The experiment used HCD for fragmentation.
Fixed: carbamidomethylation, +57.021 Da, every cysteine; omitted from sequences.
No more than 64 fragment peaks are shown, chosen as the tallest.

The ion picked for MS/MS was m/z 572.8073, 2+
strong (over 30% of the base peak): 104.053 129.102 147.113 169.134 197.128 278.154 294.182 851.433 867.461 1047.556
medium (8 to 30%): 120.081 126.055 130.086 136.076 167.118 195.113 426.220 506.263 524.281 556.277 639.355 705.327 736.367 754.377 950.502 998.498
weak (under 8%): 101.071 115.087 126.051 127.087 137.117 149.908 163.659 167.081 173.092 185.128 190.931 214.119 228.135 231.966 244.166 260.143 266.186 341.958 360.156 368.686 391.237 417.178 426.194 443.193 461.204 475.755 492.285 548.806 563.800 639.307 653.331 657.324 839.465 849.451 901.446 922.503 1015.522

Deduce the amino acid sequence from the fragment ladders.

Precursor record: m/z 572.8073 | charge 2+ | neutral mass 1143.600 Da.

y-ion ladder, read starting at the C-terminus, from H2O plus a proton (19.018):
y1 147.113: +128.095 = K
y2 278.154: +131.041 = M
y4 492.285: +214.131 = a mass that would fit L/I + T
y5 639.355: +147.070 = F
y7 851.433: +212.078 = a mass that would fit D + P
y8 950.502: +99.069 = V
y9 1047.556: +97.054 = P
Step from the final y ion to the whole peptide (MH+): 97.05 = P

b-ion series, N-terminus onward, starting at 1.007 (a proton):
b2 195.113: +194.106 = perhaps P + P
b3 294.182: +99.069 = V
b4 391.237: +97.055 = P
b5 506.263: +115.026 = D
b6 653.331: +147.068 = F
b7 754.377: +101.046 = T
b8 867.461: +113.084 = L/I
b9 998.498: +131.037 = M
From the final b ion to the whole peptide (MH+ minus water): 128.10 = K

PPVPDFTIMK is the matched peptide, and its calculated mass is 1143.600 Da. Telling L from I takes more than these masses.

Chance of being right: 99%
Fragment ions:
* 851.433 = y7
* 147.113 = y1
* 169.134 = internal PV-CO
* 278.154 = y2
* 197.128 = internal PV
* 867.461 = b8
* 1047.556 = y9
* 294.182 = b3
* 129.102 = y1-H2O
* 104.053 = immonium M
* 754.377 = b7
* 426.220 = y7^2+
* 130.086 = y1-NH3
* 524.281 = y9^2+
* 195.113 = b2
* 506.263 = b5
* 736.367 = b7-H2O
* 950.502 = y8
* 639.355 = y5
* 998.498 = b9
* 167.118 = a2
* 120.081 = immonium F
* 556.277 = internal PVPDF
* 705.327 = internal PDFTIM
* 839.465 = a8
* 475.755 = y8^2+
* 653.331 = b6
* 391.237 = b4
* 461.204 = internal PDFT
* 260.143 = y2-H2O
* 492.285 = y4
* 849.451 = b8-H2O
* 368.686 = y6-H2O^2+
* 266.186 = a3
* 563.800 = precursor-H2O^2+
* 657.324 = internal PVPDFT
* 360.156 = internal PDF